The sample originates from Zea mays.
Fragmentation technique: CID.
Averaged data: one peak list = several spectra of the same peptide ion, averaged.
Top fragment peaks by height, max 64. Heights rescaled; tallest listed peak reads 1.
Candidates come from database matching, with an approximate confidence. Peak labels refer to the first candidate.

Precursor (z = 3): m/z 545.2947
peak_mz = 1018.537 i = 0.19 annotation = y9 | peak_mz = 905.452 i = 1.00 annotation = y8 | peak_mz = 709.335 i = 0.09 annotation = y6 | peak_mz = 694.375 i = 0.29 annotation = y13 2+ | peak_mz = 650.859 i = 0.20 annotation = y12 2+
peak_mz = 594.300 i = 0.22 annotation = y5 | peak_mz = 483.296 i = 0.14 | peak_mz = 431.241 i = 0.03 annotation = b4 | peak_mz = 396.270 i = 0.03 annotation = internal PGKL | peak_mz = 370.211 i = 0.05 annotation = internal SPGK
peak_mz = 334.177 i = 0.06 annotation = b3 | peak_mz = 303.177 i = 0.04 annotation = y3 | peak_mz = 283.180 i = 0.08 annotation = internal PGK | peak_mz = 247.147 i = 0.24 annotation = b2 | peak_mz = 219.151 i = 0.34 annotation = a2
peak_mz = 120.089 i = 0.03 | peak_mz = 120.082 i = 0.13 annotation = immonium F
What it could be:
#1 VFSPGKLPVDYQGAR [99%]
Molecular formula: C75H116N20O21
Matched intensity: 95%
Bonds covered: 8 of 14